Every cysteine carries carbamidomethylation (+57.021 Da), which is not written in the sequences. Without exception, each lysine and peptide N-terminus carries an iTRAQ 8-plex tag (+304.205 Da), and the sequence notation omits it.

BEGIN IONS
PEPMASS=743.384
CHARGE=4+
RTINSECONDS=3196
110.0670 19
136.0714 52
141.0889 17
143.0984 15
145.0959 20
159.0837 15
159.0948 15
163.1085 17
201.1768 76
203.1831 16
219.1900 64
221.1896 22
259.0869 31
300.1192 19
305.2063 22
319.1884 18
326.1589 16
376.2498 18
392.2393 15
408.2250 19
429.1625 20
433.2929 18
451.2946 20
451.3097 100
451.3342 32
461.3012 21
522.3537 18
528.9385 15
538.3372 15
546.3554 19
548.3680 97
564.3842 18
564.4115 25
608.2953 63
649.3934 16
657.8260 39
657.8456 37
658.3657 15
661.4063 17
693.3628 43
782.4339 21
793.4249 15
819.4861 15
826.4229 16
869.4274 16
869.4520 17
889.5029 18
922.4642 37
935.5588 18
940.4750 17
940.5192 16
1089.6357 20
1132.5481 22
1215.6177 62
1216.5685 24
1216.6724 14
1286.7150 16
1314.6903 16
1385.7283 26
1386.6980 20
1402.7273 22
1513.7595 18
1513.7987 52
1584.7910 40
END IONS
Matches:
1) GVHLMEEDVAQAAVYLASDESK | confident
Calculated monoisotopic mass: 2969.5266 Da
Bond coverage: 11 of 21
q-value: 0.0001
Measured neutral mass: 2969.507 Da
Residues the ladder does not order: G1-V2, H3-D8, V14-L16, D19-S21
Fragment assignments: 451.3097 = y1, 782.4339 = y4, 869.4520 = y5, 940.4750 = y6, 658.3657 = y9^2, 793.4249 = y12^2, 461.3012 = b2, 1215.6177 = b8, 608.2953 = b8^2, 1314.6903 = b9, 657.8456 = b9^2, 1385.7283 = b10, 693.3628 = b10^2, 1513.7595 = b11, 1584.7910 = b12, 649.3934 = y3-18, 922.4642 = y6-18

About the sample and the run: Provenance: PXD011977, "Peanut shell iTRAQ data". Source species: Arachis hypogaea. Conditions of this sample: run type: fraction series; material: shell; extract: high-pH reversed-phase peptide fraction; itraq channels: mixed treatment conditions. Proteolytic enzyme: trypsin. MS used: TripleTOF 5600.